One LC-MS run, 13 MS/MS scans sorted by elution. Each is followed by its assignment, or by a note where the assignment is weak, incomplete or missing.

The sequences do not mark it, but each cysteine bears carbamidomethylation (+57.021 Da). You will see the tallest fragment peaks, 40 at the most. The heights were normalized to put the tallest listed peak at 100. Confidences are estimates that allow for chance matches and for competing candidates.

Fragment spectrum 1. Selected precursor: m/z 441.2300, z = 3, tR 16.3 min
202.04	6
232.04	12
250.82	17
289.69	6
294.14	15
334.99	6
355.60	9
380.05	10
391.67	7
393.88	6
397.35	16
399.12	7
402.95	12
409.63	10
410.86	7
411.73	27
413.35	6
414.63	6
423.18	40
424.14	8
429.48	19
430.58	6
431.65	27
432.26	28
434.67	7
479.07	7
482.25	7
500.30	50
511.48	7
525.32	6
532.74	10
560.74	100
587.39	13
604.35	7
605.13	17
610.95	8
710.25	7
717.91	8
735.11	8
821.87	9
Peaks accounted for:
m/z 500.30: y4
m/z 250.82: y4^2+
m/z 587.39: y5 +S
m/z 294.14: y5^2+
m/z 414.63: y7^2+ +KI
m/z 479.07: y8^2+ +E
m/z 560.74: y9^2+ +Y
m/z 202.04: b2 +SN
m/z 735.11: b6
m/z 411.73: b7^2+ +S
m/z 482.25: y4-H2O
m/z 402.95: y3 or b7-H2O^2+
Peptide candidates:
1. SNYEKISPEVR (near certain, 99%)
Backbone bonds with an ion: 5 of 10 | From protein: Glutamate synthase (NADH) small subunit (C8U37_10540, A0A2T5IMU9) | Species: Trichococcus patagoniensis | Measured neutral mass: 1320.668 Da

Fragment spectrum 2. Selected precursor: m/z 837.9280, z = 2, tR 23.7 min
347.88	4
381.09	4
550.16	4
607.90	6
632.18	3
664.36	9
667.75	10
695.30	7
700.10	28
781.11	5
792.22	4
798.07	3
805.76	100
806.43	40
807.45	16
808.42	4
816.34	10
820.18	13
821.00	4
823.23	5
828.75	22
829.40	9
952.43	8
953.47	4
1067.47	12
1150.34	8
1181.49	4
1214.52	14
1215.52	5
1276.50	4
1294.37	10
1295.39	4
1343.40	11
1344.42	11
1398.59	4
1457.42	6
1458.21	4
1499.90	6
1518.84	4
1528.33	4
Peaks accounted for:
m/z 381.09: y3 +YAK
m/z 823.23: y7
m/z 1067.47: y9 +DE
m/z 1214.52: y10 +M(ox)
m/z 664.36: y11^2+ +I
m/z 1398.59: y12 +A
m/z 700.10: y12^2+
m/z 347.88: b3 +LYA
m/z 1181.49: b10
m/z 1294.37: b11 +I
m/z 1457.42: b12 +Y
m/z 806.43: y7-NH3
m/z 1276.50: b11-H2O
m/z 828.75: precursor-H2O^2+
m/z 807.45: y7-NH3 iso1
m/z 1215.52: y10 iso1
m/z 1295.39: b11 iso1
Peptide candidates:
1. LYAIM(ox)DEKNSIYAK (near certain, 99%)
Backbone bonds with an ion: 8 of 13 | From protein: ATPase subunit of ABC transporter with duplicated ATPase domains (C8U37_1239, A0A2T5IBQ4) | Species: Trichococcus patagoniensis | Measured neutral mass: 1673.841 Da

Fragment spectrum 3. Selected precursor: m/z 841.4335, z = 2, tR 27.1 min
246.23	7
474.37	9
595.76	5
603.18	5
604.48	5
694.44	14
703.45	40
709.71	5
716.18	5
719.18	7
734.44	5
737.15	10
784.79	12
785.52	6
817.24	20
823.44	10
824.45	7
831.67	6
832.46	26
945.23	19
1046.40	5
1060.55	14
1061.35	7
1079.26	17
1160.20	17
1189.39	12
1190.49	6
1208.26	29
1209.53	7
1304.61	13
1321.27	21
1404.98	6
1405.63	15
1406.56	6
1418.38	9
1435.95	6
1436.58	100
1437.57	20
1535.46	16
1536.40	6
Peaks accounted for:
m/z 246.23: y2 +VK
m/z 603.18: y5 +EID
m/z 716.18: y6 +I
m/z 817.24: y7 +T
m/z 945.23: y8 +K
m/z 1060.55: y9 +D
m/z 1189.39: y10 +E
m/z 1304.61: y11 +D
m/z 1405.63: y12 +T
m/z 703.45: y12^2+
m/z 784.79: y13^2+ +Y
m/z 737.15: b6
m/z 1079.26: b9 +KTI
m/z 1208.26: b10 +E
m/z 1321.27: b11 +I
m/z 1436.58: b12 +D
m/z 1535.46: b13 +V
m/z 694.44: y12-H2O^2+
m/z 719.18: b6-H2O
m/z 1418.38: b12-H2O
m/z 832.46: precursor-H2O^2+
m/z 1406.56: y12 iso1
m/z 1437.57: b12 iso1
m/z 1536.40: b13 iso1
Peptide candidates:
1. LYTDEDKTIEIDVK (near certain, 99%)
Backbone bonds with an ion: 13 of 13 | From protein: DNA-directed RNA polymerase subunit alpha (rpoA, A0A2T5IP77) | Species: Trichococcus patagoniensis | Measured neutral mass: 1680.852 Da

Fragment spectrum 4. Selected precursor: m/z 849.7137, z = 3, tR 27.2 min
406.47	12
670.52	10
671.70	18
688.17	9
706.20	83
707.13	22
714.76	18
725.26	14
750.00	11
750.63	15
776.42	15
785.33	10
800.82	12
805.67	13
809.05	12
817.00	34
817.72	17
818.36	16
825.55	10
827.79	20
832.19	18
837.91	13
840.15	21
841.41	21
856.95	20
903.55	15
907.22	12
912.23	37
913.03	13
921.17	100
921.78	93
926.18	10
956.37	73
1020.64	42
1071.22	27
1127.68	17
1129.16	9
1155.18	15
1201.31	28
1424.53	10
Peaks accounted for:
m/z 706.20: y6
m/z 956.37: y16^2+
m/z 1020.64: y17^2+ +E
m/z 1071.22: y18^2+ +T
m/z 776.42: y19^3+ +W
m/z 856.95: b14^2+
m/z 921.17: b15^2+ +E
m/z 1127.68: b19^2+
m/z 1201.31: b20^2+ +F
m/z 818.36: y7-NH3
m/z 1155.18: y19-H2O^2+
m/z 707.13: y6 iso1
Peptide candidates:
1. GYWTETNGERIEM(ox)EEPSNNFK (very likely, 90%)
Backbone bonds with an ion: 8 of 20 | From protein: UDP-galactopyranose mutase (C8U37_10244, A0A2T5IQ39) | Species: Trichococcus patagoniensis | Measured neutral mass: 2546.119 Da

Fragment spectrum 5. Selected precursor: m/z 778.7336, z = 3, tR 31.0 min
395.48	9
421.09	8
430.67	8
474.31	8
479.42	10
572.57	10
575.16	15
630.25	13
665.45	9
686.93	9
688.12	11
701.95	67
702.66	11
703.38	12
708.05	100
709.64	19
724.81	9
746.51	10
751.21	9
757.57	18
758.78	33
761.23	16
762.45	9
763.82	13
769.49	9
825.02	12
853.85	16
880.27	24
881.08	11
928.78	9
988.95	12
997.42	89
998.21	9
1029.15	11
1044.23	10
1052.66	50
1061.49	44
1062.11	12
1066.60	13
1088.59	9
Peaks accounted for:
m/z 709.64: y13^2+
m/z 997.42: y18^2+
m/z 1061.49: y19^2+ +Q
m/z 708.05: y19^3+
m/z 575.16: b5
m/z 630.25: b11^2+
m/z 1052.66: y19-H2O^2+
m/z 758.78: y14^2+ or b14^2+
Peptide candidates:
1. VLQSM(ox)DQVVENANALTAQMKK (very likely, 90%)
Backbone bonds with an ion: 5 of 20 | From protein: Tyrosine--tRNA ligase (tyrS, A0A2T5IPC6) | Species: Trichococcus patagoniensis | Measured neutral mass: 2333.179 Da

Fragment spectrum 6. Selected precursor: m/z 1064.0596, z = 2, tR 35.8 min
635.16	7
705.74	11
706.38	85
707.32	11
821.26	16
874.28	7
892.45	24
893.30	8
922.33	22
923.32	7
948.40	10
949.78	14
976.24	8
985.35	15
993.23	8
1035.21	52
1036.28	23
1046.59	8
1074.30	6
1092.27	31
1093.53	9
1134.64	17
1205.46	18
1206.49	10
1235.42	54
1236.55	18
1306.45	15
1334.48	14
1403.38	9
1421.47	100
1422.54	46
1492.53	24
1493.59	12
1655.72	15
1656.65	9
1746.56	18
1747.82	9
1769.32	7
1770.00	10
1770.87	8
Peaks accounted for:
m/z 821.26: y7
m/z 922.33: y8 +T
m/z 1035.21: y9 +L
m/z 1134.64: y10 +V
m/z 1235.42: y11 +T
m/z 1334.48: y12 +V
m/z 1421.47: y13 +S
m/z 1492.53: y14 +A
m/z 1655.72: y15 +Y
m/z 949.78: y17^2+ +KN
m/z 985.35: y18^2+ +A
m/z 635.16: b6
m/z 892.45: b9 +ASV
m/z 993.23: b10 +T
m/z 1092.27: b11 +V
m/z 1205.46: b12 +L
m/z 1306.45: b13 +T
m/z 1746.56: b17
m/z 874.28: b9-H2O
m/z 976.24: b10-NH3
m/z 1074.30: b11-H2O
m/z 706.38: y6 or b7
m/z 1403.38: b14-H2O or y13-H2O
m/z 893.30: b9 iso1
m/z 923.32: y8 iso1
m/z 1036.28: y9 iso1
m/z 1206.49: b12 iso1
m/z 1236.55: y11 iso1
m/z 1422.54: y13 iso1
m/z 1493.59: y14 iso1
m/z 1656.65: y15 iso1
Peptide candidates:
1. SAAKNYASVTVLTDPIDYAK (near certain, 99%)
Backbone bonds with an ion: 12 of 19 | From protein: Bifunctional purine biosynthesis protein PurH (purH, A0A2T5III6) | Species: Trichococcus patagoniensis | Measured neutral mass: 2126.105 Da

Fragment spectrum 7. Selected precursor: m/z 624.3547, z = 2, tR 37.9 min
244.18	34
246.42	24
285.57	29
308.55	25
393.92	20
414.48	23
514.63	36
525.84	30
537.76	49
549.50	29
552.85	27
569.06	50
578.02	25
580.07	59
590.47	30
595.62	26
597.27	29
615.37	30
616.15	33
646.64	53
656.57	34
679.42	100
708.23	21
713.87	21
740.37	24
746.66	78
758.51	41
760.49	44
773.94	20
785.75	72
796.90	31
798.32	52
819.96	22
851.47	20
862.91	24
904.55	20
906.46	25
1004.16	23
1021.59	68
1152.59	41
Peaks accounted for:
m/z 679.42: y6
m/z 906.46: y8 +NI
m/z 1021.59: y9 +D
m/z 656.57: b6
m/z 615.37: precursor-H2O^2+
Peptide candidates:
1. ILDNISFALNK (very likely, 90%)
Backbone bonds with an ion: 4 of 10 | From protein: ATPase subunit of ABC transporter with duplicated ATPase domains (C8U37_1239, A0A2T5IBQ4) | Species: Trichococcus patagoniensis | Measured neutral mass: 1246.695 Da

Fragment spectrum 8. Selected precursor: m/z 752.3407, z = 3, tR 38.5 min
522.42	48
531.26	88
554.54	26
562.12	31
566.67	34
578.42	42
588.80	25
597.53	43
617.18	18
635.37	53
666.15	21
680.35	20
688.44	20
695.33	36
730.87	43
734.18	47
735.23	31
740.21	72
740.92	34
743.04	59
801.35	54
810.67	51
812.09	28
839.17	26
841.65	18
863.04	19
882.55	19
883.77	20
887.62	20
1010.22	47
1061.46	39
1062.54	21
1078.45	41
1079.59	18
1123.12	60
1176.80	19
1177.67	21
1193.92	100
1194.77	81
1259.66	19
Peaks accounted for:
m/z 578.42: y4
m/z 635.37: y5 +G
m/z 1061.46: y9
m/z 531.26: y9^2+
m/z 566.67: y10^2+ +A
m/z 562.12: b10^2+
m/z 617.18: y5-H2O
m/z 588.80: b11-H2O^2+
m/z 1062.54: y9 iso1
Peptide candidates:
1. LNDQGGYFDLAPTDLGENCR (very likely, 90%)
Backbone bonds with an ion: 4 of 19 | From protein: Glutamine synthetase (C8U37_111101, A0A2T5IJL2) | Species: Trichococcus patagoniensis | Measured neutral mass: 2254.000 Da

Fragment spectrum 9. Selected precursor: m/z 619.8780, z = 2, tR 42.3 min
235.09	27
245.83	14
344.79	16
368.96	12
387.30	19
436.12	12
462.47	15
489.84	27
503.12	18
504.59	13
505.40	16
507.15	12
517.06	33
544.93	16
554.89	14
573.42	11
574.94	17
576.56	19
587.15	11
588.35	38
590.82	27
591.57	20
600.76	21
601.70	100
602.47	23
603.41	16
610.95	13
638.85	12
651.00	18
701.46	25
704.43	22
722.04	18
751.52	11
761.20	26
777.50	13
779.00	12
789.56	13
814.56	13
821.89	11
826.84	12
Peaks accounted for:
m/z 517.06: y5
m/z 588.35: y6 +A
m/z 610.95: precursor-H2O^2+
Peptide candidates:
1. TPIILLAGGLDR (very likely, 90%)
Backbone bonds with an ion: 2 of 11 | From protein: UDP-N-acetylmuramoylalanine--D-glutamate ligase (murD, A0A2T5IR27) | Species: Trichococcus patagoniensis | Measured neutral mass: 1237.741 Da

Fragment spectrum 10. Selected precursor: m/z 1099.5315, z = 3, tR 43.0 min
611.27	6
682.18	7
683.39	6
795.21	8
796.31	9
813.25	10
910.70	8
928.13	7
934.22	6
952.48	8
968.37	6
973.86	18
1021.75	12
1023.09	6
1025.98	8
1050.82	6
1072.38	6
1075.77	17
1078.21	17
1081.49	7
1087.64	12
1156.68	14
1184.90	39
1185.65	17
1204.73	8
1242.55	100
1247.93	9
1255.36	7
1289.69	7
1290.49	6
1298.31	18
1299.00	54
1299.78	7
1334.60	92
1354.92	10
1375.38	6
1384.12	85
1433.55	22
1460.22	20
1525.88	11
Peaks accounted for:
m/z 1025.98: y19^2+
m/z 1156.68: y21^2+ +NF
m/z 1184.90: y22^2+ +G
m/z 1242.55: y23^2+ +D
m/z 1299.00: y24^2+ +I
m/z 1334.60: y25^2+ +A
m/z 1384.12: y26^2+ +V
m/z 1433.55: y27^2+ +V
m/z 813.25: b9
m/z 1289.69: y12-H2O
m/z 1375.38: y26-H2O^2+
m/z 611.27: b7-H2O
m/z 796.31: b9-NH3
m/z 1081.49: b12-H2O
m/z 1290.49: y12-H2O iso1
Peptide candidates:
1. GANTSVVAIDGNFDDAQTNVKNMFGNADLAAR (very likely, 90%)
Backbone bonds with an ion: 8 of 31 | From protein: Threonine synthase (C8U37_11926, A0A2T5IDU3) | Species: Trichococcus patagoniensis | Measured neutral mass: 3295.573 Da

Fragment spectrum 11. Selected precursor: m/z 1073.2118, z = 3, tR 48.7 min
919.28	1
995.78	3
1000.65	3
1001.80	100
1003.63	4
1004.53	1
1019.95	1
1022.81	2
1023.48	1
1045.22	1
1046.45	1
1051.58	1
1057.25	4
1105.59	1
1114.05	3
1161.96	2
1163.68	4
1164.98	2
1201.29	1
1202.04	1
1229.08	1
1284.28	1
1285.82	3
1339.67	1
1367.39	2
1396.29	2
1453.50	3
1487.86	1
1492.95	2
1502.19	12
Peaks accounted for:
m/z 1000.65: y18^2+
m/z 1114.05: y20^2+ +LN
m/z 1163.68: y21^2+ +V
m/z 1502.19: y27^2+
m/z 1001.80: y27^3+
Peptide candidates:
1. TLPDGYNMVLNEEANNVSQGEKQLLTIAR (very likely, 90%)
Backbone bonds with an ion: 4 of 28 | From protein: ATP-binding cassette subfamily B protein (C8U37_103171, A0A2T5IPM7) | Species: Trichococcus patagoniensis | Measured neutral mass: 3216.614 Da

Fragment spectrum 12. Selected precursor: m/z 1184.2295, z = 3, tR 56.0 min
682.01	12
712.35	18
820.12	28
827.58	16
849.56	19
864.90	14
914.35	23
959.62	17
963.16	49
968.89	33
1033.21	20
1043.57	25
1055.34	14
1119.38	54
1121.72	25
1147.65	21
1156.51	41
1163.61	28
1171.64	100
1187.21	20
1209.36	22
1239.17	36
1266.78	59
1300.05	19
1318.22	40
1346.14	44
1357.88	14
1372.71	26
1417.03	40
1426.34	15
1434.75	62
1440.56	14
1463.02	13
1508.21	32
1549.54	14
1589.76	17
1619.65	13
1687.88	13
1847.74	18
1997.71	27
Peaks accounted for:
m/z 682.01: y6
m/z 1209.36: y11
m/z 1372.71: y12 +Y
m/z 1156.51: y21^2+
m/z 1239.17: b12
m/z 712.35: b14^2+ +PS
m/z 968.89: b19^2+
m/z 1033.21: b20^2+ +E
m/z 1171.64: b22^2+ +IY
m/z 1434.75: b27^2+
m/z 1508.21: b28^2+ +F
m/z 1055.34: y19-H2O^2+
m/z 1147.65: y21-H2O^2+
Peptide candidates:
1. AGVYCVSEGANMPSTLEAVEIYADNNIFYGPAK (toss-up, 60%)
Measured neutral mass: 3549.667 Da

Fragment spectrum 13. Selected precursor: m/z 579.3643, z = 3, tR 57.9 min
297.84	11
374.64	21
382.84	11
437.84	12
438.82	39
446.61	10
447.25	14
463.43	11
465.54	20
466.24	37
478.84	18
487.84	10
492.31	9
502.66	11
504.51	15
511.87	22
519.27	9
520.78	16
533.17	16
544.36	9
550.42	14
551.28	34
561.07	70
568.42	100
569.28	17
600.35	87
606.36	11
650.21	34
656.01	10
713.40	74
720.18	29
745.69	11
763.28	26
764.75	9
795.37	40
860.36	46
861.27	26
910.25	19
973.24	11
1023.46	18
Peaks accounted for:
m/z 713.40: y7
m/z 860.36: y8 +F
m/z 720.18: y14^2+
m/z 466.24: b5
m/z 650.21: b7 +AL
m/z 763.28: b8 +L
m/z 438.82: b9^2+ +L
m/z 1023.46: b10 +F
m/z 795.37: b16^2+
m/z 519.27: b6-H2O
m/z 600.35: y6 or y11^2+
m/z 861.27: y8 iso1
Peptide candidates:
1. IAIPAALLLFIPADAVK (very likely, 90%)
Backbone bonds with an ion: 7 of 16 | From protein: PTS system mannose-specific IIC component (C8U37_10882, A0A2T5IL07) | Species: Trichococcus patagoniensis | Measured neutral mass: 1735.071 Da

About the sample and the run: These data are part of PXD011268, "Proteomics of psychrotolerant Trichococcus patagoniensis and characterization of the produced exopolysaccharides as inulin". Sampled organism(s): Trichococcus patagoniensis. Recorded for this sample: strain: DSM 18806T; material: cells; treatment: growth at 30 °C; extract: French press lysate, in-gel tryptic digest; fraction: gel slice b. The peptides come from proteins digested with trypsin. Tandem mass spectra were obtained on LTQ Orbitrap by means of CID fragmentation. Fragments were measured at unit resolution, so match them within 0.5 m/z.